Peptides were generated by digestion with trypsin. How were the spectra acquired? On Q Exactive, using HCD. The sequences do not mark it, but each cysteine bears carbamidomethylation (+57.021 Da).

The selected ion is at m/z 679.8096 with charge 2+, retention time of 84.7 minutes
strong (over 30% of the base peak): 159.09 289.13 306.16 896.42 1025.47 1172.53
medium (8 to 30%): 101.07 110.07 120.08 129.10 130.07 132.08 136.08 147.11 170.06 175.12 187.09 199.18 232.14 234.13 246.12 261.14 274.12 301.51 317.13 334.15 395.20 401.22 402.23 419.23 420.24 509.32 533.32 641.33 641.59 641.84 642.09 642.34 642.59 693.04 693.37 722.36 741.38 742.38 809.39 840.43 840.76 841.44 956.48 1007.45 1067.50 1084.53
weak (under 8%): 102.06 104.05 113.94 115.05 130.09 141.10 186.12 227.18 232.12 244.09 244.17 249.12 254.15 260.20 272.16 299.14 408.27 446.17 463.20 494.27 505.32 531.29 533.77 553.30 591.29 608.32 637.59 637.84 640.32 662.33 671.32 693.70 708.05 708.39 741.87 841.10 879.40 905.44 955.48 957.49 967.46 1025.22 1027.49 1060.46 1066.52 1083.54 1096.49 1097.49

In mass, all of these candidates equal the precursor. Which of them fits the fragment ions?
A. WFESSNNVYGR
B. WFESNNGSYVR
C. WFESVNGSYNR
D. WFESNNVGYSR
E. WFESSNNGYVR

A. Ion types: b and y; matched: 12 for A, 7 for B, 7 for C, 8 for D and 10 for E.

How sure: very high
Fragment annotation: [(1025.47, "y(9)"), (896.42, "y(8)"), (159.09, "immonium W"), (306.16, "a(2)"), (1172.53, "y(10)"), (809.39, "y(7)"), (395.20, "y(3)"), (136.08, "immonium Y"), (120.08, "immonium F"), (334.15, "b(2)"), (722.36, "y(6)"), (232.14, "y(2)"), (175.12, "y(1)"), (1007.45, "y(9)-H2O"), (608.32, "y(5)"), (494.27, "y(4)"), (463.20, "b(3)"), (102.06, "immonium E"), (591.29, "y(5)-NH3"), (879.40, "y(8)-NH3")]